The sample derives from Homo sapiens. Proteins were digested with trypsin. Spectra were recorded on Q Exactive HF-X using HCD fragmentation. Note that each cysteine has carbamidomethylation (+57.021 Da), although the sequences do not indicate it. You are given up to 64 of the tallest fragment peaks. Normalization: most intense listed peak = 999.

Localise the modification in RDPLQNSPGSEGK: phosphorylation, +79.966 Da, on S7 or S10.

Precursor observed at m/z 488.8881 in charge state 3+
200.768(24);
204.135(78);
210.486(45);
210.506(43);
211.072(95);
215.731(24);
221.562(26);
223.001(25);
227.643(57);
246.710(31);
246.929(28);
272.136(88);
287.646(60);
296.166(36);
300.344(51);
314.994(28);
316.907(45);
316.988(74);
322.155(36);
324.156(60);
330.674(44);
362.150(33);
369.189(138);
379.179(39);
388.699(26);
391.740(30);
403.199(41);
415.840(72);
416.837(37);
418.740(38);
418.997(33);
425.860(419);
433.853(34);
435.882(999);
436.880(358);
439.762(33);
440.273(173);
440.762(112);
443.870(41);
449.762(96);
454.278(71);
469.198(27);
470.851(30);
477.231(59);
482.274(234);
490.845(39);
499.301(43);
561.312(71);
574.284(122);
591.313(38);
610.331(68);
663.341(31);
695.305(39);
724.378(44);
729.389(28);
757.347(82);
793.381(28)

Evidence: y6^2 at 287.646, y5 at 477.231 and y6 at 574.284. Fits S7. Does not fit S10. The peptide is RDPLQNS(+79.97)PGSEGK, with the modification on S7.

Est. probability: 0.99
Ions assigned:
| m/z | ion |
|---|---|
| 204.135 | y2 |
| 477.231 | y5 |
| 574.284 | y6 |
| 287.646 | y6^2 |
| 272.136 | b2 |
| 369.189 | b3 |
| 482.274 | b4 |
| 610.331 | b5 |
| 724.378 | b6 |
| 322.155 | y7-98^2 |
| 757.347 | y8-98 |
| 379.179 | y8-98^2 |
| 454.278 | a4 |